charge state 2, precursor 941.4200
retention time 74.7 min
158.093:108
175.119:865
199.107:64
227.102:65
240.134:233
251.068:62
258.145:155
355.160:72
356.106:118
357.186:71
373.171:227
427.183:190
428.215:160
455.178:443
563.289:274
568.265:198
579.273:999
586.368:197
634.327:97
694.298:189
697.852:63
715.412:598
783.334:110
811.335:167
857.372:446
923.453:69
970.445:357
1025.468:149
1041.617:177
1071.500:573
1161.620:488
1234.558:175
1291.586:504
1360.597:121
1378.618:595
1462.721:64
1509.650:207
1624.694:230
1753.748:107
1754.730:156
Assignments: 158.093 y1-NH3 | 175.119 y1 | 240.134 b2-H2O | 258.145 b2 | 355.160 b3-H2O | 373.171 b3 | 579.273 y5 | 694.298 y6 | 783.334 a7 | 811.335 b7 | 857.372 y7 | 970.445 y8 | 1025.468 b9 | 1071.500 y9 | 1234.558 y10 | 1291.586 y11 | 1360.597 y12-H2O | 1378.618 y12 | 1509.650 y13 | 1624.694 y14 | 1753.748 y15
Suggested sequence: KEDMSGYTIYDTSTDR - 0.99
Modified residues: none
Molecular formula: C78H120N20O32S
Theoretical neutral mass: 1880.8098 Da
Precursor mass error: +8.3 ppm
Matched intensity: 65%
Cleavages seen: 12 of 15
Organism: Homo sapiens
Neutral mass: 1880.825 Da
Order not fixed by the main ion series: T12-D15

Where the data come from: Sample from Homo sapiens. Experimental condition: material: colon mucosa biopsy (sigmoid); clinical group: ulcerative colitis (non-inflamed tissue); method: nanoLC C18, Q Exactive Plus, positive DDA, label-free. The spectra were recorded with HCD fragmentation.